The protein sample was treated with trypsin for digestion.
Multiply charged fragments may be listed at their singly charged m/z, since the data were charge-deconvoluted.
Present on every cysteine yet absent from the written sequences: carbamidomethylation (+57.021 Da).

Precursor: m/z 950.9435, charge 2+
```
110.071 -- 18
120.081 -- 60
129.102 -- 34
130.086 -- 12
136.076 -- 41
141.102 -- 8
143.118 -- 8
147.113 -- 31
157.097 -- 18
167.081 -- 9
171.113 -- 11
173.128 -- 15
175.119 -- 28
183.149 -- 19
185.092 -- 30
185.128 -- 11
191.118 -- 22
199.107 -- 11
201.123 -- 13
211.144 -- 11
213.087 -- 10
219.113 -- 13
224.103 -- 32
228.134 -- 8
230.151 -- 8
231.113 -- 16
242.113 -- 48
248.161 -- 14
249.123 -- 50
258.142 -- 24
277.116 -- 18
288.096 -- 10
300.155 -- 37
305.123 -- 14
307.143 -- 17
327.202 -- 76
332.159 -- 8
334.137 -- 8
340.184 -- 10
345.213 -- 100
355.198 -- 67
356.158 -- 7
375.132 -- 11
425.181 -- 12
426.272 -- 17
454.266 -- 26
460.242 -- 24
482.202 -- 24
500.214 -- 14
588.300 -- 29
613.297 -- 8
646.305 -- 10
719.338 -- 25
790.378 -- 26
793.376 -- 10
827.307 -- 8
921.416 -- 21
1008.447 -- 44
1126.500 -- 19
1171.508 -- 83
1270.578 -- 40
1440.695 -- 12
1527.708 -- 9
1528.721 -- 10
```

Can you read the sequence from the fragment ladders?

The neutral mass is 1899.872 Da for the 2+ precursor at m/z 950.9435.

We read the y series from the C-terminus, starting from water plus a proton (19.018):
y1 147.113: +128.095 = K
y2 248.161: +101.048 = T
y3 345.213: +97.052 = P
y4 460.242: +115.029 = D
y(n) 588.300: +128.058 = a mass that would fit Q, or A + G
y(n) 719.338: +131.038 = M
y(n) 790.378: +71.040 = A
y(n) 921.416: +131.038 = M
y(n) 1008.447: +87.031 = S
y(n) 1171.508: +163.061 = Y
y(n) 1270.578: +99.070 = V
y(n) 1440.695: +170.117 = a mass that would fit A + V, or G + L/I
y(n) 1527.708: +87.013 = S
Going from the last y ion to the whole peptide (MH+): 373.17 = an open gap

Combined: <gap 373.17>S<gap 170.117>VYSMAM<gap 128.058>DPTK. These steps give only the mass of each gap.

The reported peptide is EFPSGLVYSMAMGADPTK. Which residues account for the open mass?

- EFP: calculated 373.164, observed 373.17
- GL: calculated 170.106, observed 170.117
- GA: calculated 128.059, observed 128.058
The peptide's calculated mass is 1899.875 Da.

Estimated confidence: very high, 99%
Assignments: 147.113 [y1] | 248.161 [y2] | 345.213 [y3] | 460.242 [y4] | 588.300 [y6] | 719.338 [y7] | 790.378 [y8] | 921.416 [y9] | 1008.447 [y10] | 1171.508 [y11] | 1270.578 [y12] | 1440.695 [y14] | 1527.708 [y15] | 277.116 [b2] | 129.102 [y1-H2O] | 130.086 [y1-NH3] | 230.151 [y2-H2O] | 327.202 [y3-H2O] | 356.158 [b3-H2O] | 500.214 [b5-H2O] | 613.297 [b6-H2O] | 249.123 [a2] | 143.118 [int(GL-CO)] | 157.097 [int(PS-CO)] | 167.081 [int(PS-H2O)] | 171.113 [int(GL)] | 185.092 [int(PS)] | 199.107 [int(PT)] | 213.087 [int(DP)] | 224.103 [int(PSG-H2O)] | 242.113 [int(PSG)] | 258.142 [int(SGL)] | 332.159 [int(FPS)] | 355.198 [int(PSGL)] | 375.132 [int(MGAD)] | 454.266 [int(PSGLV)] | 120.081 [immonium F] | 136.076 [immonium Y] | 1528.721 [y15 iso1]